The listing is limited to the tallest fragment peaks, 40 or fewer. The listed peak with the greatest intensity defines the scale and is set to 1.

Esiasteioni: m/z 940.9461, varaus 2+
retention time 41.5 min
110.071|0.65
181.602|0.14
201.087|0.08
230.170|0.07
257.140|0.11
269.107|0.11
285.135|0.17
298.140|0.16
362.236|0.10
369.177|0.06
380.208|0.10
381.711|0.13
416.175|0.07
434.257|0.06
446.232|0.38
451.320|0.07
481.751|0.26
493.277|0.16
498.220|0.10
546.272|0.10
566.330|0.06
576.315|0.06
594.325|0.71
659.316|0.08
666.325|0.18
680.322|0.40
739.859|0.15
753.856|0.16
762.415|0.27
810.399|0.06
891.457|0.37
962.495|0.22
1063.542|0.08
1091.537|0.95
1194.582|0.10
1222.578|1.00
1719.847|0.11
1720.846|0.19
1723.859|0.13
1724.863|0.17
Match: [+304.2071]-GMTPAEAEMHFLEN - high, 99%
Modified residues: a TMTpro tag on the N-terminus
Calculated mass: 1879.8769 Da
Error: +0.4 ppm
Termini: one end was not made by the enzyme
Stretches of unproven order: P4-A5, E13-N14
Annotation:
* 1222.58 = b9
* 1091.54 = b8
* 594.33 = b3
* 110.07 = immonium H
* 680.32 = b10^2
* 891.46 = b6
* 762.42 = b5
* 962.50 = b7
* 285.14 = HF internal
* 493.28 = b2
* 298.14 = PAE internal
* 753.86 = b11^2
* 257.14 = HF-28 internal
* 269.11 = MH internal
* 1194.58 = a9
* 362.24 = b1
* 498.22 = PAEAE internal
* 1063.54 = a8
* 659.32 = y5
* 201.09 = AE internal
* 416.18 = MHF internal
* 810.40 = b12^2
* 369.18 = PAEA internal
* 566.33 = a3
* 576.32 = b3-18

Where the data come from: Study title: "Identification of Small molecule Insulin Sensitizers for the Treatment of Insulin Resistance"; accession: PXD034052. The material is from Mus musculus. Experimental condition: multiplex: pooled TMTpro-16plex channels of mixed experimental conditions. For digestion, trypsin was used. Instrument: Orbitrap Eclipse (fragmentation by HCD).